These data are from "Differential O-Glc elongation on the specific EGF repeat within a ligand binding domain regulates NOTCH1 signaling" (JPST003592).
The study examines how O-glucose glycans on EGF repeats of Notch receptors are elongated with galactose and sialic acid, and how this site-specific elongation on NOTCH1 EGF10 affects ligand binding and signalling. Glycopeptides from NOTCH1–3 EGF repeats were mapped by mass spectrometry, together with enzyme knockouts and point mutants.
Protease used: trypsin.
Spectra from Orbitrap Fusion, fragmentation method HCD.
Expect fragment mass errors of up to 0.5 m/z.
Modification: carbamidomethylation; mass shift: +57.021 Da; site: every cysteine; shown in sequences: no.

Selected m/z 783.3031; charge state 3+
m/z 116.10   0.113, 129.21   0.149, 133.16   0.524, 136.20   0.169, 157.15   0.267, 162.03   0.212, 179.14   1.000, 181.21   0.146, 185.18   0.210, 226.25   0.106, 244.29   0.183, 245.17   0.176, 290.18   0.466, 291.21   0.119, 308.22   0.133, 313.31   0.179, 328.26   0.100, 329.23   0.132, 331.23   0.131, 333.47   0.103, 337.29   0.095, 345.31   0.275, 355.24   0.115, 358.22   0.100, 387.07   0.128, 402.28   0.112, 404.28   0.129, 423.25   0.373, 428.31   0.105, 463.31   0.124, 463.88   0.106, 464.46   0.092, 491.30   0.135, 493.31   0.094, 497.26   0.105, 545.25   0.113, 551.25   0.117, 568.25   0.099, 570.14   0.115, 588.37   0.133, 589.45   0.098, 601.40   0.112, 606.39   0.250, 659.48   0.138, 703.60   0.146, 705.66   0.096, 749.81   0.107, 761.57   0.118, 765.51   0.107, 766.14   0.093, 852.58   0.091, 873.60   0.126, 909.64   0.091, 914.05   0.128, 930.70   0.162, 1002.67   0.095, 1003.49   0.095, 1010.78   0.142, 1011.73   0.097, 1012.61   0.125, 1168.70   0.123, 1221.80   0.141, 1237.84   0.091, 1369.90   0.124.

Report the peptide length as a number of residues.
Length: 21 residues.

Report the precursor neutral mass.
The m/z less the proton mass (1.00728), all multiplied by 3, is 2346.887 Da.

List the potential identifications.
AICTCPSGYTGPACSQDVDEC
Assignment confidence: 99%

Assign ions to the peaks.
179.14 y1
290.18 y2-H2O
423.25 y3
345.31 b3
606.39 b5
185.18 b2
136.20 Y immonium
588.37 b5-H2O
308.22 y2
914.05 b17(2+)
1168.70 b11
765.51 y6
428.31 b4-H2O
852.58 y7